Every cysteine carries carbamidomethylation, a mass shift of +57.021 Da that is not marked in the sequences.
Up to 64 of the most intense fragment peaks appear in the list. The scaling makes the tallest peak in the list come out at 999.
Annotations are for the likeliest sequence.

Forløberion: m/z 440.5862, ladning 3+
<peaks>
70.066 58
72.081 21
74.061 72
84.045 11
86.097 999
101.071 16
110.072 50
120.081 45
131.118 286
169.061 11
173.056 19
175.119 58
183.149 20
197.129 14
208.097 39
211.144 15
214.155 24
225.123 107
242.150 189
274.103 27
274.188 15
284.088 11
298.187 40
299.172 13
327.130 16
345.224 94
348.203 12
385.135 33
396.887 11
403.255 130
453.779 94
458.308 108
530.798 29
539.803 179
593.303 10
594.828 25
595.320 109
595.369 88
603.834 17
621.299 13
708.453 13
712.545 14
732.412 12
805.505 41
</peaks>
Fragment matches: 175.12 y1 | 274.19 y2 | 345.22 y3 | 458.31 y4 | 595.37 y5 | 298.19 y5++ | 708.45 y6 | 805.51 y7 | 403.26 y7++ | 453.78 y8++ | 539.80 y10++ | 603.83 y11++ | 242.15 b2 | 299.17 b3 | 530.80 y10-H2O++ | 594.83 y11-H2O++ | 595.32 y11-NH3++ | 225.12 b2-NH3 | 214.16 a2 | 173.06 int. GD | 183.15 int. PL-CO | 211.14 int. PL | 274.10 int. GDT | 348.20 int. PLH | 70.07 immonium P | 72.08 immonium V | 74.06 immonium T | 84.05 immonium Q-NH3 | 86.10 immonium L/I | 101.07 immonium Q | 110.07 immonium H
Top candidate: LQGDTPLHIAVR
Probability: 99%
Chemical formula: C58H98N18O17; Share of listed intensity explained: 84%; Backbone bonds with an ion: 11 of 11; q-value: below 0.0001; Protein: Uncharacterized protein (CNAG_01491, J9VTB4); Residues: 90-101; Taxon: Cryptococcus neoformans

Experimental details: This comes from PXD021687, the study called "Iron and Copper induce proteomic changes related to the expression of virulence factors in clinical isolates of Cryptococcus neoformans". Source species: Cryptococcus neoformans VNI. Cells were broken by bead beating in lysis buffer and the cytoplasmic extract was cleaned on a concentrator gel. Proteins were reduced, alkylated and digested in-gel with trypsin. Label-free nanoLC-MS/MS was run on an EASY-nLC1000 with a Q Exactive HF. Peptides were produced with trypsin as the protease. Measured on Q Exactive HF.